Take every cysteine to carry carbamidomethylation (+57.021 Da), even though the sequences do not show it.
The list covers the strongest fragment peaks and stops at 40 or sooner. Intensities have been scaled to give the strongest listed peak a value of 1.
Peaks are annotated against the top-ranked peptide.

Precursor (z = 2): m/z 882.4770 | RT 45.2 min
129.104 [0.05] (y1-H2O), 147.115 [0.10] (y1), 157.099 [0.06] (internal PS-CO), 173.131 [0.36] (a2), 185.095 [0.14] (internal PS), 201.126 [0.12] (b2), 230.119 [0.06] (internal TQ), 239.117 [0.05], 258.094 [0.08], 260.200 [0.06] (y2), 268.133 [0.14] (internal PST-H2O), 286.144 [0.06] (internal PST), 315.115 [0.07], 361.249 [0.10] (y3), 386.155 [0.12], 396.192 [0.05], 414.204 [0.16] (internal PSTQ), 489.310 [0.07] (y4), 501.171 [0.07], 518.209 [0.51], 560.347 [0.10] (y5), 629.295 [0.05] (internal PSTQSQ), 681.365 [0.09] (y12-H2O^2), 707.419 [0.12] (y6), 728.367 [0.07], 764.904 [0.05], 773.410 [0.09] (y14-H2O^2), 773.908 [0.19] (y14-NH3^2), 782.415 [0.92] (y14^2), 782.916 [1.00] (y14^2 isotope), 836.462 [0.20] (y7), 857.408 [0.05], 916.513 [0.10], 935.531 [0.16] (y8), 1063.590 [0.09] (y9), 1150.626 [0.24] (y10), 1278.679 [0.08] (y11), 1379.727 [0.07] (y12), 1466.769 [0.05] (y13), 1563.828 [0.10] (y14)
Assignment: TVPSTQSQVEFAQTLK
Reliability: very high
Modifications: none
Intensity explained: 80%
Cleavages seen: 14 of 15
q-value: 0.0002
Source protein: Peptidase T (pepT, A0AAW9K0S3)
Position in protein: 25-40
Protein's organism: Carnobacterium maltaromaticum
Neutral mass: 1762.939 Da

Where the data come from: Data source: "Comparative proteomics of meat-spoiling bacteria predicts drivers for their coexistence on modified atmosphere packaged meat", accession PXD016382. Sample details: material: bacterial cells; medium: meat simulation medium; time: exponential growth phase. Proteolysis: trypsin. Note that the data were acquired on Q Exactive HF-X with HCD fragmentation.